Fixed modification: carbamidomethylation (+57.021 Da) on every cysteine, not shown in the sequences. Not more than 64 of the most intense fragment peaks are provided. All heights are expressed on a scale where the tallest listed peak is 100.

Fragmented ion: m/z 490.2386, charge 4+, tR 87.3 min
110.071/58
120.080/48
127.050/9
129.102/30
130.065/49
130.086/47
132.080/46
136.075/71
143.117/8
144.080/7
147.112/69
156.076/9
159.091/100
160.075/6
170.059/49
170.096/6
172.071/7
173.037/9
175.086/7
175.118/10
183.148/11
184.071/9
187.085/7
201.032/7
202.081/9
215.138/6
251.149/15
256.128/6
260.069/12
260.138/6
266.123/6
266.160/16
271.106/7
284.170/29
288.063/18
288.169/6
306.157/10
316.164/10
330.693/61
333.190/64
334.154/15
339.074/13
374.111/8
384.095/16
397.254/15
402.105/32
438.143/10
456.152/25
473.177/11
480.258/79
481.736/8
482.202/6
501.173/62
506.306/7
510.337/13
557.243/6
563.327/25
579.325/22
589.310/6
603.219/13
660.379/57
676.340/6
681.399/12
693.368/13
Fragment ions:
147.112  y1
284.170  y2
397.254  y3
510.337  y4
681.399  y6
129.102  y1-18
130.086  y1-17
266.160  y2-18
260.138  a2
110.071  H immonium
120.080  F immonium
159.091  W immonium
Potential peptides:
1. WTGSFHQFDGNGNLLHK 90%
Molecular formula: C89H124N26O25
Matched intensity: 31%

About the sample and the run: Recorded for this sample: organism: Arabidopsis thaliana; strain: Col-0; material: purified chloroplasts from rosette leaves; time: about 9 weeks after sowing; medium: potting mix, short day (10 h light); extract: PreOmics iST lysis, S-trap tryptic digest. Digested with trypsin. Instrument and fragmentation method: Q Exactive HF, HCD.